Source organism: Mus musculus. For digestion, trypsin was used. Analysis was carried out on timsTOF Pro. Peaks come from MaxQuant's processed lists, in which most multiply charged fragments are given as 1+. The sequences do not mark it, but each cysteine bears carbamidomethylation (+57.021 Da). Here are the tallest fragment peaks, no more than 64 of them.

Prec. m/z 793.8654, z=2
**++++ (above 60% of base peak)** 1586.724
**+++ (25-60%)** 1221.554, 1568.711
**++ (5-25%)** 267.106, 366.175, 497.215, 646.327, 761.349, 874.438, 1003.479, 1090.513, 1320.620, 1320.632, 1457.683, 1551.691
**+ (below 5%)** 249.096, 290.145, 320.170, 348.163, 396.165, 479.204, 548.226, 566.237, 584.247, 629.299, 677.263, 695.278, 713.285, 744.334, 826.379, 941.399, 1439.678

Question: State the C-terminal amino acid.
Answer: Arginine, symbol R.

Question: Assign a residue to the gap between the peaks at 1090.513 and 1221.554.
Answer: Peak-to-peak difference 131.041; matches methionine (M), residue mass 131.040.

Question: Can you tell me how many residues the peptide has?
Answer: 13 residues in total.

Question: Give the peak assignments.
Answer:
| m/z | ion |
|---|---|
| 290.145 | y2 +DR |
| 646.327 | y5 +NNK |
| 761.349 | y6 +D |
| 874.438 | y7 +I |
| 1003.479 | y8 +E |
| 1090.513 | y9 +S |
| 1221.554 | y10 +M |
| 1320.620 | y11 +V |
| 1457.683 | y12 +H |
| 267.106 | b2 +EH |
| 366.175 | b3 +V |
| 497.215 | b4 +M |
| 584.247 | b5 +S |
| 713.285 | b6 +E |
| 826.379 | b7 +I |
| 941.399 | b8 +D |
| 629.299 | y5-17 |
| 744.334 | y6-17 |
| 1439.678 | y12-18 |
| 249.096 | b2-18 |
| 348.163 | b3-18 |
| 479.204 | b4-18 |
| 566.237 | b5-18 |
| 695.278 | b6-18 |
| 1586.724 | parent |

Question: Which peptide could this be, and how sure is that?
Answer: EHVMSEIDNNKDR
Estimated confidence: 99%

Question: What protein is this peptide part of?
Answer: Nucleobindin-2 (Nucb2, P81117), residues 299 to 311.

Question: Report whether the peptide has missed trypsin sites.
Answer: The enzyme failed to cut after K11, giving a count of 1.

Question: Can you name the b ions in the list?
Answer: b2, b3, b4, b5, b6, b7 and b8.